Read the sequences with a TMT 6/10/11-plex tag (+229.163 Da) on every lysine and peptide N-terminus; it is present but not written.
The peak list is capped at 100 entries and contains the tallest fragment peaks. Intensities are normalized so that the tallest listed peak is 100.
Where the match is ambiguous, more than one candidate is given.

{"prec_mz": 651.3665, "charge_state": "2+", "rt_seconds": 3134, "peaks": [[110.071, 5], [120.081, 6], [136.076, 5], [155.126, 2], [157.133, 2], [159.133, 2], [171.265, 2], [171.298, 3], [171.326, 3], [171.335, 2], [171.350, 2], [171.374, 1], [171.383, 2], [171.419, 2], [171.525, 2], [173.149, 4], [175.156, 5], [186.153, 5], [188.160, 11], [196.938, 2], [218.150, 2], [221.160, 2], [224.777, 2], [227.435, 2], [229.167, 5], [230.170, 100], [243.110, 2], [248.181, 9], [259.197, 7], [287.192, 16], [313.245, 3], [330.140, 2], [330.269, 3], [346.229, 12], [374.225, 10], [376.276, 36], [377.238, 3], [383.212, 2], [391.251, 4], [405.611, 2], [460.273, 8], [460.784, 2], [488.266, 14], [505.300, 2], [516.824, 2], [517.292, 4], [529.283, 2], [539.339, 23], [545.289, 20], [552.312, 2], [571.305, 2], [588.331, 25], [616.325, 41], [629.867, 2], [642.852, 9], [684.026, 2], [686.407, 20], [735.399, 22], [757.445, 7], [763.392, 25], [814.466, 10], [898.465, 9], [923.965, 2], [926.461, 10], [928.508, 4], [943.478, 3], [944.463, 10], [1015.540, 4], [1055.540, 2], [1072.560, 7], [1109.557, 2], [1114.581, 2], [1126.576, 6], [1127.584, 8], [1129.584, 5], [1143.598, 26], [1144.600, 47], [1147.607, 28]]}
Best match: GSNGAFYK 99%
PTMs: only the fixed ones; Theoretical neutral mass: 1300.7181 Da; Precursor error: +0.2 ppm; Explained intensity: 63%; Bond coverage: 7 of 7; Precursor neutral mass: 1300.718 Da; Order not shown by the fragments: none
Fragment ions:
* 376.28 = y1
* 539.34 = y2
* 686.41 = y3
* 757.45 = y4
* 814.47 = y5
* 928.51 = y6
* 1015.54 = y7
* 287.19 = b1
* 374.23 = b2
* 488.27 = b3
* 545.29 = b4
* 616.33 = b5
* 763.39 = b6
* 926.46 = b7
* 259.20 = a1
* 346.23 = a2
* 460.27 = a3
* 517.29 = a4
* 588.33 = a5
* 735.40 = a6
* 898.47 = a7
* 642.85 = p-NH3^2
* 243.11 = NGA internal
* 330.14 = SNGA internal
* 120.08 = imm F
* 136.08 = imm Y
* 230.17 = cleaved tag

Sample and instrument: The sample material stems from Homo sapiens. Sample details: strain: HUDEP2; material: cells; mixed conditions: wild type and HBB knockout. Digest: trypsin. The peptide ions were fragmented by HCD; the mass spectrometer was LTQ Orbitrap.